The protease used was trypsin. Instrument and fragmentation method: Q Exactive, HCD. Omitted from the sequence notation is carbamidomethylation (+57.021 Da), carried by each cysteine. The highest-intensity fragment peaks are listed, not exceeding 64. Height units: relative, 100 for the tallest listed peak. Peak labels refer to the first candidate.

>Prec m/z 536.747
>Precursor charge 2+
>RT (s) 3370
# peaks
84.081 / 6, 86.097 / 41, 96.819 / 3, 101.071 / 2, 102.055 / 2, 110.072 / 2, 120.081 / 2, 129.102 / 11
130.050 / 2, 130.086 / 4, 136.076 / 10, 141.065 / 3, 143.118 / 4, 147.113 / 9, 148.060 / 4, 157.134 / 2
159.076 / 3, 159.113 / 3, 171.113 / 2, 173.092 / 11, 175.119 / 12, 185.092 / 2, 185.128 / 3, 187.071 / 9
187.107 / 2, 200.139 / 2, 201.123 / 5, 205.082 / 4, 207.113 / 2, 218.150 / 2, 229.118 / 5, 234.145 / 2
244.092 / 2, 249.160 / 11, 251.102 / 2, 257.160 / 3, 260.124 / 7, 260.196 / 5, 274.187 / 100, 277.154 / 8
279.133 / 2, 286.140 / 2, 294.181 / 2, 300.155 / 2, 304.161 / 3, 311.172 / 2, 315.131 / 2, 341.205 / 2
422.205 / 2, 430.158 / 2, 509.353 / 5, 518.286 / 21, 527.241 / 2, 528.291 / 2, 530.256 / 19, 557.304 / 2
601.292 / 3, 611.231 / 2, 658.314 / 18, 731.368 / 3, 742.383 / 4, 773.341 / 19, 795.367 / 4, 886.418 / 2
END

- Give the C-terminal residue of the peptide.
  That is arginine (R).

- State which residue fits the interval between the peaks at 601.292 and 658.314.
  gap=57.022; residue=glycine (G); residue mass=57.021

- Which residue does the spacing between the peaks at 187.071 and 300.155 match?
  With a residue mass of 113.084, leucine or isoleucine (L/I) matches the gap of 113.084.

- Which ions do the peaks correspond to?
  - imm(L/I), 86.10
- y4, 530.26
- y7, 773.34
- y6, 658.31
- y1, 175.12
- b2, 187.07
- y2, 304.16
- a2, 159.08
- y5, 601.29
- y8, 886.42
- imm(E), 102.06
- int. IDG, 286.14
- int. DGA, 244.09
- b3, 300.16

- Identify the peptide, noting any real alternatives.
  ADIDGAPEER
Estimated confidence: 99%
Alternative assignments: n/a

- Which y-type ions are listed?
  y1, y2, y4, y5, y6, y7 and y8.